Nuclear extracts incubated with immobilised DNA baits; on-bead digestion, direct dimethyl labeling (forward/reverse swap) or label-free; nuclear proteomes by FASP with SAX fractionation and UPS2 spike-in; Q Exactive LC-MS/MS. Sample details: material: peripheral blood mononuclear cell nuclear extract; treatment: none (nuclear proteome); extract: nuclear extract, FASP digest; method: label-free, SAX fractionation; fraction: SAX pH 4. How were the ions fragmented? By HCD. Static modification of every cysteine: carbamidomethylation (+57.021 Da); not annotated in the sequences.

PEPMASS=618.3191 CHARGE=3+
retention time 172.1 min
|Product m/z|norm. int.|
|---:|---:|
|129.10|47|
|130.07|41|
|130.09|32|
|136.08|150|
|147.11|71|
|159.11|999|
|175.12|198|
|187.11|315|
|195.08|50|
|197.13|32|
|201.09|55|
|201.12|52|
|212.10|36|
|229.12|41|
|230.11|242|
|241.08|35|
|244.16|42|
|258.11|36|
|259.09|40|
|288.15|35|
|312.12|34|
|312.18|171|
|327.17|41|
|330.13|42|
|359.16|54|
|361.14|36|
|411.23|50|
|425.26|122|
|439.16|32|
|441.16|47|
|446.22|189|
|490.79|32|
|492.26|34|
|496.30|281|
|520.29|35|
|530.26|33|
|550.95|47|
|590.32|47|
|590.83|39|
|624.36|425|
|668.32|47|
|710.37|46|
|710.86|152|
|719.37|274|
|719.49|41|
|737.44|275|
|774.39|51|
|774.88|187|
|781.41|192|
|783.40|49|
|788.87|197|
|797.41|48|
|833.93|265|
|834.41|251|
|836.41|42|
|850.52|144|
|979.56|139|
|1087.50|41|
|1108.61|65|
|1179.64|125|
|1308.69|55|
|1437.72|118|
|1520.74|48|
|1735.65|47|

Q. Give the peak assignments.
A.
175.12: y1+
312.18: y2+
425.26: y3+
496.30: y4+
624.36: y5+
737.44: y6+
850.52: y7+
979.56: y8+
1108.61: y9+
1179.64: y10+
590.32: y10++
1308.69: y11+
1437.72: y12+
719.37: y12++
783.40: y13++
833.93: y14++
187.11: b2+
288.15: b3+
710.37: y12-H2O++
710.86: y12-NH3++
774.39: y13-H2O++
774.88: y13-NH3++
159.11: a2+
201.09: EA internal
201.12: VT internal
212.10: TQ-H2O internal
230.11: TQ internal
241.08: EE-H2O internal
258.11: QE internal
259.09: EE internal
312.12: EEA-H2O internal
330.13: EEA internal
359.16: TQE internal

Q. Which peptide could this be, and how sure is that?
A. SVTQEEAEELLQALHR
Est. probability: 99%